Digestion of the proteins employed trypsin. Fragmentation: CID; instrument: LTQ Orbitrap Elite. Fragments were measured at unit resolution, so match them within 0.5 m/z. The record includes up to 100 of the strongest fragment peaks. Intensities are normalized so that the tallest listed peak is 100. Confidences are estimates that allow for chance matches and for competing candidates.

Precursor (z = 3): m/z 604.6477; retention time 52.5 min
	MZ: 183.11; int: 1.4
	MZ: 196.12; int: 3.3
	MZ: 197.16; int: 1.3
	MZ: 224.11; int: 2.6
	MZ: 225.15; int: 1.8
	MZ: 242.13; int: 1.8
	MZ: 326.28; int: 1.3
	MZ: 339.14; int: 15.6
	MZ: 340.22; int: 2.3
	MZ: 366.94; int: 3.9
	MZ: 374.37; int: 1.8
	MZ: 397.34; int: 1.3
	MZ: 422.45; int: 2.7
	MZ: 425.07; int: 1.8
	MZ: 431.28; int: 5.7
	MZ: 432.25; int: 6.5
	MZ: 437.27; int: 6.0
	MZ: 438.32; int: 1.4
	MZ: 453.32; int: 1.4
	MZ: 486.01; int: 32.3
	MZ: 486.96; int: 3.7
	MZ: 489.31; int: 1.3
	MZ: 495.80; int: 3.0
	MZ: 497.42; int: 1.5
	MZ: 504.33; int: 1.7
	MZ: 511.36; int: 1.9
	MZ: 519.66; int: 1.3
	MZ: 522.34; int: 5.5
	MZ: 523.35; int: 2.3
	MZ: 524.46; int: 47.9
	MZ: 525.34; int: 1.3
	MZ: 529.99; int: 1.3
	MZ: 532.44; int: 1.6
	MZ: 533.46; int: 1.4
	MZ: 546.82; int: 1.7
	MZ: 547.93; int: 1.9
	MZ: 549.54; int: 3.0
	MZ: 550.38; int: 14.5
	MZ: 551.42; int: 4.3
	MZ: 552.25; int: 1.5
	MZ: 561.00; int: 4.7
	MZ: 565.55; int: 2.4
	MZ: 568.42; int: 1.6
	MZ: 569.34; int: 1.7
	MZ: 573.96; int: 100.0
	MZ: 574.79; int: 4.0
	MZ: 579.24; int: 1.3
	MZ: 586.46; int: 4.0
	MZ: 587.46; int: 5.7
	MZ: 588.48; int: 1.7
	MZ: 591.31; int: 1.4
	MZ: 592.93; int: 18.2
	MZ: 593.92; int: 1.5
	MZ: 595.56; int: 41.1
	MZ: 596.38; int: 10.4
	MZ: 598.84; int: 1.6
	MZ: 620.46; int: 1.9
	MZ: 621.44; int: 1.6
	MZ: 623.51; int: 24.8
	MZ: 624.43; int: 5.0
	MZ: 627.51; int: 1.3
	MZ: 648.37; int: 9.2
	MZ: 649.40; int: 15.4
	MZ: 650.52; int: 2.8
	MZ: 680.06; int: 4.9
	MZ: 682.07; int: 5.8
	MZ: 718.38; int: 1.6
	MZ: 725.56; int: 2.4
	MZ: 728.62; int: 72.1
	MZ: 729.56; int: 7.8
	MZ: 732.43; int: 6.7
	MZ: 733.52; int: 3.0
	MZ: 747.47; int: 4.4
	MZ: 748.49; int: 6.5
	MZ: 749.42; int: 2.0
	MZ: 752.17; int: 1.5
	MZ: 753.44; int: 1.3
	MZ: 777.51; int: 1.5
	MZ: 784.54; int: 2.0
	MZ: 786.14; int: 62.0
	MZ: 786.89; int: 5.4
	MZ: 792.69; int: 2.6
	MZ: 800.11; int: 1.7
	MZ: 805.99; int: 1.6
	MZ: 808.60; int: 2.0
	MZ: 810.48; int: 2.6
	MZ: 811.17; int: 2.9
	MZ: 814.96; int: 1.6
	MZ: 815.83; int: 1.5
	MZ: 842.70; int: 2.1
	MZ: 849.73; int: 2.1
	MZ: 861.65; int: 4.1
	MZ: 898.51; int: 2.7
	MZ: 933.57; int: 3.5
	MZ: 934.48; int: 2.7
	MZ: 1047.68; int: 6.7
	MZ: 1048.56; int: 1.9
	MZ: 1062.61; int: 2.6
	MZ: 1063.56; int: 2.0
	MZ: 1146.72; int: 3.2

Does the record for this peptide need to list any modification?
The answer is no.

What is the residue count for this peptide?
The peptide is 16 residues long.

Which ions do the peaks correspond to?
432.25 (y4), 595.56 (y5 +Y), 732.43 (y6 +H), 861.65 (y7 +E), 495.80 (y8^2 +E), 1047.68 (y9 +G), 524.46 (y9^2), 1146.72 (y10 +V), 573.96 (y10^2), 623.51 (y11^2 +V), 680.06 (y12^2 +L), 728.62 (y13^2 +P), 486.01 (y13^3), 786.14 (y14^2 +D), 842.70 (y15^2 +L), 339.14 (b3-18), 437.27 (b4-17), 550.38 (b5-17), 648.37 (b6-18), 649.40 (b6-17), 747.47 (b7-18), 748.49 (b7-17), 933.57 (b9-18), 1062.61 (b10-18), 438.32 (b4-17 13C), 551.42 (b5-17 13C), 596.38 (y5 13C), 650.52 (b6-17 13C), 733.52 (y6 13C), 749.42 (b7-17 13C), 1048.56 (y9 13C), 1063.56 (b10-18 13C)

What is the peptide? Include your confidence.
QLDPLVVGEEHYSVAR, high

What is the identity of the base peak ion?
m/z 573.96 = y10^2; the last 10 residues (VGEEHYSVAR), charge 2+.